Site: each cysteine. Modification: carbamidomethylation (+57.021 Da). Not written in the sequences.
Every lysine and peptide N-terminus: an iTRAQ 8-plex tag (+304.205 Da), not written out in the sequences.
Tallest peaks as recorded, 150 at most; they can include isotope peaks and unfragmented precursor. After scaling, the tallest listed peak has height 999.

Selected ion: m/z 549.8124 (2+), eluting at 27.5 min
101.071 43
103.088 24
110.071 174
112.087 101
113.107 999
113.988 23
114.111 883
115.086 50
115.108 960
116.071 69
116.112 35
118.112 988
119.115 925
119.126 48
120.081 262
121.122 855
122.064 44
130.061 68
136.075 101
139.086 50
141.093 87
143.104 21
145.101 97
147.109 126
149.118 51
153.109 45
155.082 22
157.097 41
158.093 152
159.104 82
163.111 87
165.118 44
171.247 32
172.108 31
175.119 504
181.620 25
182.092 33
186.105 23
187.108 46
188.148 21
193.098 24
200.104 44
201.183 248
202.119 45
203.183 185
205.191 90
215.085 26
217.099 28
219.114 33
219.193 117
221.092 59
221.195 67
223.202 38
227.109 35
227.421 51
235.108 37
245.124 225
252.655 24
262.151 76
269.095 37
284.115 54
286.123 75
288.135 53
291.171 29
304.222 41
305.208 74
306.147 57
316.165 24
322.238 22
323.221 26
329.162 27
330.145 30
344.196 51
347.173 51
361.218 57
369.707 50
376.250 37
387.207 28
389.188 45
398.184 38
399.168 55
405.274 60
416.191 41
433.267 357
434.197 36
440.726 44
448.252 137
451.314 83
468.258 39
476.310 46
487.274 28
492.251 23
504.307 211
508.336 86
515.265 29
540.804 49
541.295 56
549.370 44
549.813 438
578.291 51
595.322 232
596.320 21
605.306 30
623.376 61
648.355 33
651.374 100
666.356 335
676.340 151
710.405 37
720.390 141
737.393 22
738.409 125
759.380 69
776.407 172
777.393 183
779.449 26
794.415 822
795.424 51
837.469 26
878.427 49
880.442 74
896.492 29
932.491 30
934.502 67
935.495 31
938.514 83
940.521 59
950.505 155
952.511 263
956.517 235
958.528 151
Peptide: QAFSVSR [99%]
PTMs: only the fixed ones
Elemental formula: C41[13C]7H79N14[15N]O14
Monoisotopic mass: 1097.6136 Da
Error: -3.1 ppm
Cleavages seen: 6 of 6
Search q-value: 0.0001
Organism: Capra hircus
Order taken from the database: none
Ions assigned:
113.107: reporter ion
118.112: reporter ion
115.108: reporter ion
119.115: reporter ion
114.111: reporter ion
121.122: reporter ion
175.119: y1
549.813: precursor++
433.267: b1
666.356: y6
595.322: y5
245.124: y2-NH3
504.307: b2
158.093: y1-NH3
720.390: b4-H2O
448.252: y4
738.409: b4
112.087: imm(R-NH3)
651.374: b3
262.151: y2
623.376: a3
405.274: a1
361.218: y3
306.147: int AFS
541.295: precursor-NH3++
288.135: int AFS-H2O
578.291: y5-NH3
344.196: y3-NH3
540.804: precursor-H2O++
476.310: a2
101.071: imm(Q)
116.112: reporter ion
837.469: b5
596.320: y5 M+1

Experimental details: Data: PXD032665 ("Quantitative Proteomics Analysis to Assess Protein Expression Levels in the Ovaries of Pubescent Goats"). The sample was obtained from Capra hircus. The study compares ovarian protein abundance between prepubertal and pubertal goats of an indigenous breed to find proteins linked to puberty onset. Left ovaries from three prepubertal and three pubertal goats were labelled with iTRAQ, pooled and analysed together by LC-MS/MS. Sample conditions: strain: Anhui white goat; material: ovary; itraq mix: prepubertal and pubertal ovaries. Cleavage enzyme: trypsin. The mass spectrometer was Q Exactive HF.